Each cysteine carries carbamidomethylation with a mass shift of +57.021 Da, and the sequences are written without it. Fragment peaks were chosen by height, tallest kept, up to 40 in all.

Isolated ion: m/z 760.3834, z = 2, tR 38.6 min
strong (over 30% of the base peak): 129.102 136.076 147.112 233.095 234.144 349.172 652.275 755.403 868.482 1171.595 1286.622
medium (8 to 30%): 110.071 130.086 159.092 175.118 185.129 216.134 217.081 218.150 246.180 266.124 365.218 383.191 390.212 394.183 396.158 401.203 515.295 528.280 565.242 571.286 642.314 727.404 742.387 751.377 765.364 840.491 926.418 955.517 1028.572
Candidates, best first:
1. VRGEEAIISTDDSK (prob. 99%)
Molecular formula: C62H106N18O26
Mass error: -0.2 ppm
Intensity explained: 70%
Cleavages seen: 8 of 13
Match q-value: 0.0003
Measured neutral mass: 1518.752 Da
Residues the ladder does not order: V1-E5, T10-D11
Fragment assignments:
y1-H2O	129.10
y1-NH3	130.09
y1	147.11
internal AI	185.13
y2-H2O	216.13
internal TD	217.08
y2	234.14
y3	349.17
y7²⁺	383.19
y5	565.24
b5	571.29
b6	642.31
y6	652.28
a7	727.40
parent-H2O²⁺	751.38
b7	755.40
y7	765.36
a8	840.49
b8	868.48
b9	955.52
b11	1171.60
b12	1286.62

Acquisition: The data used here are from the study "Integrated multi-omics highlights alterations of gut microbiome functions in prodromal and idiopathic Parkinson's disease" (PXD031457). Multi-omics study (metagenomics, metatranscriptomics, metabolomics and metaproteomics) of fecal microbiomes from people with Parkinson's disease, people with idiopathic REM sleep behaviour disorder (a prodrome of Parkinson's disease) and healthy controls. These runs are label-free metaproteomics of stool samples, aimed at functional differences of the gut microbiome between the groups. Conditions of this sample: organism: human gut metagenome; material: feces. For digestion, trypsin was used. The instrument used was Q Exactive HF.